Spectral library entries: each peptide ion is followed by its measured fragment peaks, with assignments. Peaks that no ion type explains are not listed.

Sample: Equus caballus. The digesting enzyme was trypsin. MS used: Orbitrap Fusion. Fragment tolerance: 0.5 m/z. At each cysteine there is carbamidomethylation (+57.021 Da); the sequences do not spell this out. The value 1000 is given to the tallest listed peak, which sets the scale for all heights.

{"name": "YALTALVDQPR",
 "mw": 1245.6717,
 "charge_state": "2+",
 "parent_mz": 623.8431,
 "peakList": [[235.06,283,"b2"],[272.26,572,"y2"],[400.26,511,"y3"],[401.27,166,"y3 M+1"],[449.31,335,"b4"],[492.32,298,"a5"],[497.30,182,"y4-H2O"],[502.36,372,"b5-H2O"],[506.96,440,"y9++"],[515.34,958,"y4"],[520.35,555,"b5"],[633.43,417,"b6"],[714.55,148,"b7-H2O"],[727.48,1000,"y6"],[728.58,557,"y6 M+1"],[732.47,528,"b7"],[733.55,180,"b7 M+1"],[798.52,625,"y7"],[799.54,195,"y7 M+1"],[847.47,304,"b8"],[848.43,172,"b8 M+1"],[899.56,614,"y8"],[900.54,226,"y8 M+1"],[975.58,539,"b9"]]}
P(correct): 0.99